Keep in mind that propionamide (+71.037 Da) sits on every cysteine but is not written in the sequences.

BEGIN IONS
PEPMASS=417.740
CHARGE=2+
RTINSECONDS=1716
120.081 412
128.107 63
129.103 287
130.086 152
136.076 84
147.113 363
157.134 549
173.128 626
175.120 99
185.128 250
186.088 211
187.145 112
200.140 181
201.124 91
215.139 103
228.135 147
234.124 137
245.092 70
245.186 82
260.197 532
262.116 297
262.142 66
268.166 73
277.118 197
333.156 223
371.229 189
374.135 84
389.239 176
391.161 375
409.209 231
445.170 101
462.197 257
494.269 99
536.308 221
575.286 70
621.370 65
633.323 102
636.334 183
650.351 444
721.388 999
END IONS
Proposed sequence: IANFELK
How sure: almost certain
Mods: none
Molecular formula: C39H63N9O11
Calculated mass: 833.4647 Da
Share of listed intensity explained: 67%
Bonds covered: 6 of 6
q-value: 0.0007
Precursor neutral mass: 833.465 Da
Peptide ends: one end was not made by the enzyme
Ions assigned: y1 = 147.113 | y2 = 260.197 | y3 = 389.239 | y4 = 536.308 | y5 = 650.351 | y6 = 721.388 | b2 = 185.128 | b5 = 575.286 | y1-H2O = 129.103 | y1-NH3 = 130.086 | y3-H2O = 371.229 | y5-NH3 = 633.323 | a2 = 157.134 | internal-AN = 186.088 | internal-FE = 277.118 | internal-ANF = 333.156 | internal-NFE = 391.161 | internal-ANFE = 462.197 | F immonium = 120.081

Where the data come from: The peptides result from digestion with trypsin. What were the spectra measured on? Q Exactive.